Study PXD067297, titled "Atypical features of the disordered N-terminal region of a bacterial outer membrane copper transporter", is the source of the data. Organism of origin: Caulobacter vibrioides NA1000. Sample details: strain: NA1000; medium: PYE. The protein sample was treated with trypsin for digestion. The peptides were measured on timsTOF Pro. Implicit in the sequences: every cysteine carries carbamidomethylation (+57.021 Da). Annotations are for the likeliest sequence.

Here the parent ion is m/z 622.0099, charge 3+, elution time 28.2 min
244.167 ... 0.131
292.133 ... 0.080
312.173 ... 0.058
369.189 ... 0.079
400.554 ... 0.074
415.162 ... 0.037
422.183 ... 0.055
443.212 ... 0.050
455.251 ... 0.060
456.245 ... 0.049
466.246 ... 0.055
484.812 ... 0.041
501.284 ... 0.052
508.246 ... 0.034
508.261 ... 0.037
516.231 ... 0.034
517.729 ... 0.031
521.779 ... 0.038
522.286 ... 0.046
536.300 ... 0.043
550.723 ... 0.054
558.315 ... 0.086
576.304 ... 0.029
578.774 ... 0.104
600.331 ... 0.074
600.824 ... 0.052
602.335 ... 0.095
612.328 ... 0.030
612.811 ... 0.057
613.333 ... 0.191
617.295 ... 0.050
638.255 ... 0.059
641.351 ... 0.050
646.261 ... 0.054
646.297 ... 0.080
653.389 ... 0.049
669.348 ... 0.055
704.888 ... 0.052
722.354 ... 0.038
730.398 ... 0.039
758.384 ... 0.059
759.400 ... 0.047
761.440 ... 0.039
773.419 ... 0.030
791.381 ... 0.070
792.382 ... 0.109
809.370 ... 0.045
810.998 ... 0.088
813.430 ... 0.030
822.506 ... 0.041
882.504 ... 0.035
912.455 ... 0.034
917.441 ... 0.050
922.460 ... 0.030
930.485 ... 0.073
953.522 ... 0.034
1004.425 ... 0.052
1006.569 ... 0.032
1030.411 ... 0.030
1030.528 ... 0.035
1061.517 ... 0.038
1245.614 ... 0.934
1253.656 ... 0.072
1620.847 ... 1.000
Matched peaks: no assignments
ID: no reliable match
Observed mass: 1863.008 Da